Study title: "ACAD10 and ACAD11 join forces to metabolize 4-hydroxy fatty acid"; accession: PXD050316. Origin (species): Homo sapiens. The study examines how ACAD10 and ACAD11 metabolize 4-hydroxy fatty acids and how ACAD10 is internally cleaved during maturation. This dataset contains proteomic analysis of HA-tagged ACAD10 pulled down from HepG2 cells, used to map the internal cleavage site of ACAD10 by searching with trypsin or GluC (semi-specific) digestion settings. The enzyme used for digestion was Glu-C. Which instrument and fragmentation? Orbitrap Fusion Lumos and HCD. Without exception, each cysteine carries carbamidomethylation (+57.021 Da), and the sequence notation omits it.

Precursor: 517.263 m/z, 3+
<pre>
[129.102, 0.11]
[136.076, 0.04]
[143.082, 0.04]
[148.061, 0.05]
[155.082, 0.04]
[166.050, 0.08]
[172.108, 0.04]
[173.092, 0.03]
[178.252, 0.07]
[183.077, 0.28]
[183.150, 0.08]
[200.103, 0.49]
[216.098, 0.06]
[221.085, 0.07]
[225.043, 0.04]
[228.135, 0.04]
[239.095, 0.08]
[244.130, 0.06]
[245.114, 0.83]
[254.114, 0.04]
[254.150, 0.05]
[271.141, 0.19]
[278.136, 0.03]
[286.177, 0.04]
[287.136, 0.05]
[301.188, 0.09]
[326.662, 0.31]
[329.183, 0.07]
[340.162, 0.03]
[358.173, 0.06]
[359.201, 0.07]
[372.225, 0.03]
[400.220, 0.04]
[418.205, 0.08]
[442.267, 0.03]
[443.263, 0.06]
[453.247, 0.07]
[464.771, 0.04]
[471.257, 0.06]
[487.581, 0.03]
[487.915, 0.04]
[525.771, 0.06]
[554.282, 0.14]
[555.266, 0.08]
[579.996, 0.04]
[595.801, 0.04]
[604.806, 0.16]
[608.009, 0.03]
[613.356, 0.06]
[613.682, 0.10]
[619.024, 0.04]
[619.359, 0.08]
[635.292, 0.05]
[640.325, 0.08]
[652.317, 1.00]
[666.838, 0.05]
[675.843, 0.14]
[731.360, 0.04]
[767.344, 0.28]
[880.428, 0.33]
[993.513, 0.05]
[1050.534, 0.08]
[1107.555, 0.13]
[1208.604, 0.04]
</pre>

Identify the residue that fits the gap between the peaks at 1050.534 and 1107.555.
The residue mass of glycine (G) is 57.021, which matches the gap of 57.021.

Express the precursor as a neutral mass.
(m/z − 1.00728) × 3 = 1548.767 Da.

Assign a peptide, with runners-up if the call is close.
{"AQAATGGIIDPHRNE": "99%"}

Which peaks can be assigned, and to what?
internal AA (143.082), y1 (148.061), internal AT-H2O (155.082), a2 (172.108), internal AT (173.092), b2-NH3 (183.077), b2 (200.103), internal TGG (216.098), internal GGI (228.135), internal AAT (244.130), b3-NH3 (254.114), b3 (271.141), y4^2+ (278.136), internal ATGG (287.136), y5^2+ (326.662), internal TGGI (329.183), y3 (418.205), y9^2+ (525.771), y10^2+ (554.282), y4 (555.266), y11-H2O^2+ (595.801), y11^2+ (604.806), y5-NH3 (635.292), y12^2+ (640.325), y5 (652.317), y13-H2O^2+ (666.838), y13^2+ (675.843), y14-NH3^2+ (731.360), y6 (767.344), y7 (880.428), y8 (993.513), y9 (1050.534), y10 (1107.555), y11 (1208.604)

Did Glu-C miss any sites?
No, none.